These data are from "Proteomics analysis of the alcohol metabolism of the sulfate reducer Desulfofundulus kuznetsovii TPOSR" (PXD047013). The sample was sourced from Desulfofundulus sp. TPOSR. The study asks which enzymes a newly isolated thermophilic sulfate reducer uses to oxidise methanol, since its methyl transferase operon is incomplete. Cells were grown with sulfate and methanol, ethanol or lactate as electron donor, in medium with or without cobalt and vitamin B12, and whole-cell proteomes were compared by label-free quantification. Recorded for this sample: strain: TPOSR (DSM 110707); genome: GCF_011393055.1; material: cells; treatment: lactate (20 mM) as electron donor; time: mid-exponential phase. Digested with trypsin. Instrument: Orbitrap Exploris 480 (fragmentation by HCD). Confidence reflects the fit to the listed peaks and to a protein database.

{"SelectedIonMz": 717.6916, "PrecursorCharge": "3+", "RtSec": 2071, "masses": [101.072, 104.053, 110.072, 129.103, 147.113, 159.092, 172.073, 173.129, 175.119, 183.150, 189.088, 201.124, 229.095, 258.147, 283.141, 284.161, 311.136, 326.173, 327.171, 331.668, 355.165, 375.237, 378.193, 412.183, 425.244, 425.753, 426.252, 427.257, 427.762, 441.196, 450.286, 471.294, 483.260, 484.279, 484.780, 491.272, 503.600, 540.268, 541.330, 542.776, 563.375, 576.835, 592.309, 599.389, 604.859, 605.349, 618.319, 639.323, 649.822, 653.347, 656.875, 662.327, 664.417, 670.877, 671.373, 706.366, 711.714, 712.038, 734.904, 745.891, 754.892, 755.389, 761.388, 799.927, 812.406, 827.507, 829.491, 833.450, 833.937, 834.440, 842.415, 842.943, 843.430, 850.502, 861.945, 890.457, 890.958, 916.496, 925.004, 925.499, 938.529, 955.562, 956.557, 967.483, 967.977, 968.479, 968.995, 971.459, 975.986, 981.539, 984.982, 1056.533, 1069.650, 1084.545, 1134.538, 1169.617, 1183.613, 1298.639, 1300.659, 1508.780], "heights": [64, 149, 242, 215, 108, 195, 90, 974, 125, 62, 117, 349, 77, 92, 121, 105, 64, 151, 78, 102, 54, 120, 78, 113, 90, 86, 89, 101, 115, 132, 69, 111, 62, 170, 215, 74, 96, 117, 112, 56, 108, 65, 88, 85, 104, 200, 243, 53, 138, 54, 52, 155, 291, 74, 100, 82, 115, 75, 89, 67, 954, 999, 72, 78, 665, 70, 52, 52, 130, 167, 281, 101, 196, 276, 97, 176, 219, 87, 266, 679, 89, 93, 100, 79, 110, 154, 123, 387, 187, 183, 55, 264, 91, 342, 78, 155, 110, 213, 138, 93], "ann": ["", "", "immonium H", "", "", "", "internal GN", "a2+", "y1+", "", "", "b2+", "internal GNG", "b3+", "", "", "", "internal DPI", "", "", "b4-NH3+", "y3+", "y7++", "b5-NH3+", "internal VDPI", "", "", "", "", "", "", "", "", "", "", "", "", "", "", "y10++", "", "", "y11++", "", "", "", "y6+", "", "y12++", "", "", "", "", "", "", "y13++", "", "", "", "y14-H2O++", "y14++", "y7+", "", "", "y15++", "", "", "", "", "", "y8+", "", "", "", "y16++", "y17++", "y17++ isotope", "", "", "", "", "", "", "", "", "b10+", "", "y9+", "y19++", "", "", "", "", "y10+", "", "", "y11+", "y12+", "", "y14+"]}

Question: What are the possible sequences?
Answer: SLGNGVDPIDVIESHGADSLR
How sure: strong, 90%
Alternatives: n/a